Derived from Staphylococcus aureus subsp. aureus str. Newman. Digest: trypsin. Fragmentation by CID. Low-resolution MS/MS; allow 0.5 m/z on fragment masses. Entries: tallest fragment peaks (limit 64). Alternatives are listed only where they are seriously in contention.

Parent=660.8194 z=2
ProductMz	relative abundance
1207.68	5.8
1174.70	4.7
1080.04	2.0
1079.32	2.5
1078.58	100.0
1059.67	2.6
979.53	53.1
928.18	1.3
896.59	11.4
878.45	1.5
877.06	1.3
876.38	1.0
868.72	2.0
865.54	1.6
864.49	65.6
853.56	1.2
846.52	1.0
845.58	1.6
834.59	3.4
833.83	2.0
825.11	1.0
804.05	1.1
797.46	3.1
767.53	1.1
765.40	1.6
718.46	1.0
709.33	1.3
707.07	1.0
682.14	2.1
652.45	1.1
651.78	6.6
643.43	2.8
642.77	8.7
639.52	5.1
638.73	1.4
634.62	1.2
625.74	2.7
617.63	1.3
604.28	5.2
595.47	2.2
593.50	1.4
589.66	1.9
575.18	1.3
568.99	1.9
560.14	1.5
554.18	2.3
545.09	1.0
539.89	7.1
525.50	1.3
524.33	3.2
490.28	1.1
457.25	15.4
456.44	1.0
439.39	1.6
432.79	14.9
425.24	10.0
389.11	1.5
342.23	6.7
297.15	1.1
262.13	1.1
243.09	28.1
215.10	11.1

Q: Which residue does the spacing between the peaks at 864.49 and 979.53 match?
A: Observed 115.04, residue mass 115.03, matched to aspartate (D).

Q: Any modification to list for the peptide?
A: None.

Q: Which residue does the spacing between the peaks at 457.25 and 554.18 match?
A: The spacing of 96.93 matches proline (P), whose residue mass is 97.05.

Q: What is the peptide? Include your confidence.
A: IEVDPQDVYDK
Assignment confidence: 0.99
Lower-ranked matches: none

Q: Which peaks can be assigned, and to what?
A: 215.10 a2, 243.09 b2, 342.23 b3, 425.24 y3, 432.79 y7^2+, 457.25 b4, 524.33 y4, 525.50 y4 iso1, 539.89 y9^2+, 554.18 b5, 595.47 y10-H2O^2+, 604.28 y10^2+, 639.52 y5, 651.78 precursor-H2O^2+, 797.46 b7, 864.49 y7, 865.54 y7 iso1, 896.59 b8, 979.53 y8, 1059.67 b9, 1078.58 y9, 1174.70 b10, 1207.68 y10

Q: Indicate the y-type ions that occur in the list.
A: y3, y4, y5, y7, y8, y9 and y10.

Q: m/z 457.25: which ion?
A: m/z: 457.25 | Ion: b4 | Description: the first 4 residues (IEVD), charge 1+